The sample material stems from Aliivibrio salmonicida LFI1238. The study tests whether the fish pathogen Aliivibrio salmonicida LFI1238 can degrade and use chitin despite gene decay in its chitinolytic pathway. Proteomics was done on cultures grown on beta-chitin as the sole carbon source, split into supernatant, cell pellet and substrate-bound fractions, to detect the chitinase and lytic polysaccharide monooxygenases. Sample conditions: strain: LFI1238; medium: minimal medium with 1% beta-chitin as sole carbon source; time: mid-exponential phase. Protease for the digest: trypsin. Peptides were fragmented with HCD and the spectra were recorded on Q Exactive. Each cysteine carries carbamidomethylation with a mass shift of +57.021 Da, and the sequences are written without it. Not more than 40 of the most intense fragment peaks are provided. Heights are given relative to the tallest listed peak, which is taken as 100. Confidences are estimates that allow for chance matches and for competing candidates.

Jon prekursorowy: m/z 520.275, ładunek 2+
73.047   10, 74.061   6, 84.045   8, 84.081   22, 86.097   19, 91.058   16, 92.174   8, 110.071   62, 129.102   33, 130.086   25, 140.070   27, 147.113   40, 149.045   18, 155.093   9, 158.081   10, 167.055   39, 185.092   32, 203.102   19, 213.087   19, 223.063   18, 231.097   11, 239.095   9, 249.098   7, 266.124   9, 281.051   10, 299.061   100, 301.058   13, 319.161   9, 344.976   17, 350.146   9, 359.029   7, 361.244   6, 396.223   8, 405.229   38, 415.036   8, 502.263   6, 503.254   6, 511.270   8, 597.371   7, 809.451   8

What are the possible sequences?
ETPDHVTLK
Reliability: almost certain

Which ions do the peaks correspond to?
147.113 is y1+, 361.244 is y3+, 597.371 is y5+, 809.451 is y7+, 405.229 is y7++, 231.097 is b2+, 129.102 is y1-H2O+, 130.086 is y1-NH3+, 396.223 is y7-H2O++, 213.087 is b2-H2O+, 203.102 is a2+, 511.270 is p-H2O++, 350.146 is internal PDH, 74.061 is imm(T), 84.045 is imm(E-H2O), 84.081 is imm(K-NH3), 86.097 is imm(L/I), 110.071 is imm(H)